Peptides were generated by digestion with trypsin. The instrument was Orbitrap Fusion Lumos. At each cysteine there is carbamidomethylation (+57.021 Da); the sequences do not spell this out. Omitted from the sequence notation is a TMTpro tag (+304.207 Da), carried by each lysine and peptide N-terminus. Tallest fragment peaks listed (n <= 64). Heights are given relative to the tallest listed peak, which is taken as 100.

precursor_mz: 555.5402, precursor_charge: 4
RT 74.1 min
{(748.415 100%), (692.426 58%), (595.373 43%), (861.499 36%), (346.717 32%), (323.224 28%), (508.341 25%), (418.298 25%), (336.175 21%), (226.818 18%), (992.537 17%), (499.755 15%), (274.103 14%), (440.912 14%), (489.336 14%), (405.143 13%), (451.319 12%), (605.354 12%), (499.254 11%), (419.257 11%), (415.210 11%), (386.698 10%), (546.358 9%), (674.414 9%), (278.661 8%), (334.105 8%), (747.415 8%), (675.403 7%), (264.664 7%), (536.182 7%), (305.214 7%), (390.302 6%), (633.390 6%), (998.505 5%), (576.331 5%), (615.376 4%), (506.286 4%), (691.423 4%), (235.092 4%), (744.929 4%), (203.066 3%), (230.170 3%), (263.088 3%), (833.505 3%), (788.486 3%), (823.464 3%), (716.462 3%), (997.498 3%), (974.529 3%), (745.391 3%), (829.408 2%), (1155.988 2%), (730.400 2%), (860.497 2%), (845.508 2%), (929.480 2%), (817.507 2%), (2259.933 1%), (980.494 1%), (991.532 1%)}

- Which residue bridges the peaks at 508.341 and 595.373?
  It works out to 87.032, which fits serine (S) (residue mass 87.032).

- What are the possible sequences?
  * IAGSDIMMSDAMPSGK	secure, 99%

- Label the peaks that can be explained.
  203.066  internal-SD
235.092  internal-MM-28
263.088  internal-MM
274.103  internal-SDA
305.214  intact tag
334.105  internal-MSD
346.717  y4^2
390.302  a1
405.143  internal-MSDA
418.298  b1
451.319  y1
489.336  b2
508.341  y2
546.358  b3
595.373  y3
615.376  b4-18
633.390  b4
674.414  y4-18
675.403  y4-17
692.426  y4
730.400  b5-18
748.415  b5
823.464  y5
833.505  a6
861.499  b6
974.529  b7-18
992.537  b7